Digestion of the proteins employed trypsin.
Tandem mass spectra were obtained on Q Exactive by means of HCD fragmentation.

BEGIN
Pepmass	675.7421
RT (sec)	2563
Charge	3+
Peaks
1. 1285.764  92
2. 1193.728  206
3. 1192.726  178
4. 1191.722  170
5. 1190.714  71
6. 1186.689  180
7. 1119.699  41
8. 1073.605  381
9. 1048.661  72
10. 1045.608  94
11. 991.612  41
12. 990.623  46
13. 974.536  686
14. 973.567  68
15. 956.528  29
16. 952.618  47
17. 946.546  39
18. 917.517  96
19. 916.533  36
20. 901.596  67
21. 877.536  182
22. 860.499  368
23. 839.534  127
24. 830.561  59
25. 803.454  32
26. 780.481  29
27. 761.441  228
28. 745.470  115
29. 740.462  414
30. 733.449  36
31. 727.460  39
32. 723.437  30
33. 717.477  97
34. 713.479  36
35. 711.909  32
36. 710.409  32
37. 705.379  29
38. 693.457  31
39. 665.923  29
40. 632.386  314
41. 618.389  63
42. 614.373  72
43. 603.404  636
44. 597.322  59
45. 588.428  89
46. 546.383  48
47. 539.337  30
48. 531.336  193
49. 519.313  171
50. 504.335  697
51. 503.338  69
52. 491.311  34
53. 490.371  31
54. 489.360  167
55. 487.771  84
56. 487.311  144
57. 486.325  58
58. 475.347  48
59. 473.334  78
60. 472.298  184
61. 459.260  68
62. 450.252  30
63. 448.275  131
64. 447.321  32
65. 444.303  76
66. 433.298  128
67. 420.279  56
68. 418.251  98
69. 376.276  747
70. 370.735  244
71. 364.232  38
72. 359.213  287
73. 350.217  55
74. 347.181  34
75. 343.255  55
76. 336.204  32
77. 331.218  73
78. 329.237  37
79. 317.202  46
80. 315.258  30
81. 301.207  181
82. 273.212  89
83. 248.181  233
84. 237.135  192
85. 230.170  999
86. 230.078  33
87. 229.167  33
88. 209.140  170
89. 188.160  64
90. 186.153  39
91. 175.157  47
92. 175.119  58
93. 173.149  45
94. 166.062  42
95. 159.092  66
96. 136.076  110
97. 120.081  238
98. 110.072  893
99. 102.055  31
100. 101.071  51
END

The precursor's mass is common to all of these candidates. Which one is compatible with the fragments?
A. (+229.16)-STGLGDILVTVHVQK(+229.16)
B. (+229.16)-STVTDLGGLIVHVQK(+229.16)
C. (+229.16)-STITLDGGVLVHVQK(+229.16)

Final answer: C, (+229.16)-STITLDGGVLVHVQK(+229.16). Totals of matched b and y ions: 12 for A, 14 for B and 20 for C.

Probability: 99%
Fragment assignments: 376.276 (y1), 504.335 (y2), 603.404 (y3), 740.462 (y4), 370.735 (y4²⁺), 839.534 (y5), 952.618 (y6), 317.202 (b1), 418.251 (b2), 531.336 (b3), 632.386 (b4), 745.470 (b5), 860.499 (b6), 917.517 (b7), 974.536 (b8), 1073.605 (b9), 1186.689 (b10), 1285.764 (b11), 711.909 (b12²⁺), 761.441 (b13²⁺), 486.325 (y2-H2O), 487.311 (y2-NH3), 723.437 (y4-NH3), 614.373 (b4-H2O), 727.460 (b5-H2O), 956.528 (b8-H2O), 503.338 (a3), 946.546 (a8), 1045.608 (a9), 209.140 (internal-VH-CO), 230.078 (internal-DGG), 237.135 (internal-VH), 336.204 (internal-VHV), 350.217 (internal-LVH), 101.071 (immonium Q), 110.072 (immonium H), 230.170 (whole tag)
Probably mixed in: (+229.16)-AFALEVIK(+229.16)/2 at m/z 674.94, with 448.275 (b2), 489.360 (y2), 519.313 (b3), 588.428 (y3), 717.477 (y4), 830.561 (y5), 901.596 (y6), 1048.661 (y7)